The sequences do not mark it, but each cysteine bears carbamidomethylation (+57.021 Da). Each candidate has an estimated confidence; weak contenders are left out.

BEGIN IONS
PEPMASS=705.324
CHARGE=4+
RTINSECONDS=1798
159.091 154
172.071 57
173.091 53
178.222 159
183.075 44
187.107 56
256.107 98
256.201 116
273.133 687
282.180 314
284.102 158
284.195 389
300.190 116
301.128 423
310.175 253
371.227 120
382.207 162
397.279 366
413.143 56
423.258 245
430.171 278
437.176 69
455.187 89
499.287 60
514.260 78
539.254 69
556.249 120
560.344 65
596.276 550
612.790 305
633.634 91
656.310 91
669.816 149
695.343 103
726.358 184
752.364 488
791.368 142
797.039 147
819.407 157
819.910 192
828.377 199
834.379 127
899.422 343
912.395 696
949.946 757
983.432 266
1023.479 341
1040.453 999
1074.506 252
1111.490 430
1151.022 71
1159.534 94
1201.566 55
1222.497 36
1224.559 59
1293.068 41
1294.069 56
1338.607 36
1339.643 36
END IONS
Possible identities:
1) NWEAGNTFTCSVLHEGLHNHHTEK (90%)
Modified residues: only the fixed ones; Matched intensity: 39%; Cleavages seen: 11 of 23; Precursor neutral mass: 2817.267 Da; Cleavage: one end was not made by the enzyme; Order not fixed by the main ion series: N1-W2, G5-T7, S11-V12, E15-H20, H21-K24
Peak identities:
Imm-W 159.091
a2 273.133
internal-SVL-H2O 282.180
b2-NH3 284.102
internal-SVL 300.190
b2 301.128
b3-NH3 413.143
b3 430.171
y4 514.260
y16+++ 633.634
y11++ 669.816
y12++ 726.358
y21+++ 797.039
y14++ 819.407
y14++ M+1 819.910
y15++ 899.422
y16++ 949.946
y17++ 1023.479
y20-NH3++ 1151.022
y20++ 1159.534
y10 1201.566

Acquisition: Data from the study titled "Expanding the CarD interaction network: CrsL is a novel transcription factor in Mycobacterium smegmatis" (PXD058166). Sampled organism(s): Mycolicibacterium smegmatis. Recorded for this sample: material: cells; genotype: ApeB-FLAG; treatment: anhydrotetracycline induction; dose: 10 ng/mL anhydrotetracycline; time: stationary phase (24 h); medium: Middlebrook 7H9 with 0.2% glycerol and 0.05% Tween 80; extract: anti-FLAG immunoprecipitation eluate. Digestion: trypsin. Instrument = Orbitrap Fusion Lumos; fragmentation = HCD.